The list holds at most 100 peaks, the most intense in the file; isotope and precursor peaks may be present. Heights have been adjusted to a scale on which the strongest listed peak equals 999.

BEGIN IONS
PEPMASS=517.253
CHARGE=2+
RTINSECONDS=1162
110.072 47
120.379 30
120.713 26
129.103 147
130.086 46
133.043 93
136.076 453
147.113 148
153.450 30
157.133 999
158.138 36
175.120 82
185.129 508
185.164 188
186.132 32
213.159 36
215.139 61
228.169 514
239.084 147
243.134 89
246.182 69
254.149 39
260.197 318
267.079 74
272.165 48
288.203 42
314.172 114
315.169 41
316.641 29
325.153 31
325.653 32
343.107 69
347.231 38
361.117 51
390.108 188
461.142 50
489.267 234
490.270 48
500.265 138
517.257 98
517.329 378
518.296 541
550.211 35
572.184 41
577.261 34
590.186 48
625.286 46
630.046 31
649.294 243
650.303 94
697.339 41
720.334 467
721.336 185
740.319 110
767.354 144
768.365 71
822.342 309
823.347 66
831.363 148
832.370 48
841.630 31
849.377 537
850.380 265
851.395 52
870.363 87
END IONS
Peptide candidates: {"ALEAC[Carbamidomethyl]GGDLK": 0.99}
Molecular formula: C42H72N12O16S | Bond coverage: 6 of 9 | Observed mass: 1032.491 Da
Peak assignments:
m/z 147.113: y1
m/z 260.197: y2
m/z 489.267: y5
m/z 649.294: y6
m/z 325.153: y6++
m/z 720.334: y7
m/z 849.377: y8
m/z 185.129: b2
m/z 314.172: b3
m/z 129.103: y1-H2O
m/z 130.086: y1-NH3
m/z 316.641: y6-NH3++
m/z 831.363: y8-H2O
m/z 157.133: a2
m/z 517.257: parent++
m/z 215.139: internal LE-CO
m/z 243.134: internal LE
m/z 343.107: internal EAC[Carbamidomethyl]-H2O
m/z 361.117: internal EAC[Carbamidomethyl]
m/z 390.108: internal C[Carbamidomethyl]GGD
m/z 133.043: immonium C(cam)
m/z 158.138: a2 13C
m/z 186.132: b2 13C
m/z 490.270: y5 13C
m/z 650.303: y6 13C
m/z 721.336: y7 13C
m/z 832.370: y8-H2O 13C
m/z 850.380: y8 13C

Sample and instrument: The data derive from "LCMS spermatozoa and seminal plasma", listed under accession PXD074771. Species sampled: Equus caballus. Conditions of this sample: material: spermatozoa (semen pellet). The protease here was trypsin. Precursors were fragmented using HCD; instrument: Q Exactive HF.